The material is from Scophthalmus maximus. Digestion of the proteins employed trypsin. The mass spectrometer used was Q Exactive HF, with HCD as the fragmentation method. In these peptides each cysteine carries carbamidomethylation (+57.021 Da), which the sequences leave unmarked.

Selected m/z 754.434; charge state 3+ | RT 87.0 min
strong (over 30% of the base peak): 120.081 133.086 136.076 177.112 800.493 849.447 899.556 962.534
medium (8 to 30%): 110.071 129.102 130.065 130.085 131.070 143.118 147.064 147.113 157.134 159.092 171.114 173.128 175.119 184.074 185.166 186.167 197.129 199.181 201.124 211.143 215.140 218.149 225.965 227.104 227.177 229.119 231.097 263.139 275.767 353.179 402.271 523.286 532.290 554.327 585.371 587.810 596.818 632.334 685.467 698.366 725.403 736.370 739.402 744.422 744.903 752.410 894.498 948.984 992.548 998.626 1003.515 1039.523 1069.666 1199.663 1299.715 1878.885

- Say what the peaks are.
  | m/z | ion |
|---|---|
| 147.113 | y1 |
| 218.149 | y2 |
| 402.271 | y4 |
| 685.467 | y7 |
| 800.493 | y8 |
| 899.556 | y9 |
| 998.626 | y10 |
| 1069.666 | y11 |
| 736.370 | b7 |
| 849.447 | b8 |
| 962.534 | b9 |
| 532.290 | b10^2 |
| 596.818 | b11^2 |
| 632.334 | b12^2 |
| 129.102 | y1-H2O |
| 130.085 | y1-NH3 |
| 201.124 | y2-NH3 |
| 523.286 | b10-H2O^2 |
| 587.810 | b11-H2O^2 |
| 110.071 | imm H |

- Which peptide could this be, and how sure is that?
  1. VHAELADLLTEAVVDAVLAIAK (99%)

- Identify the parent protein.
  Inactive C-alpha-formylglycine-generating enzyme 2 (F2P81_009103, A0A6A4T0T4), residues 448 to 469; the same sequence is also encoded elsewhere (other genes: 2).

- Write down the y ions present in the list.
  y1, y2, y4, y7, y8, y9, y10 and y11.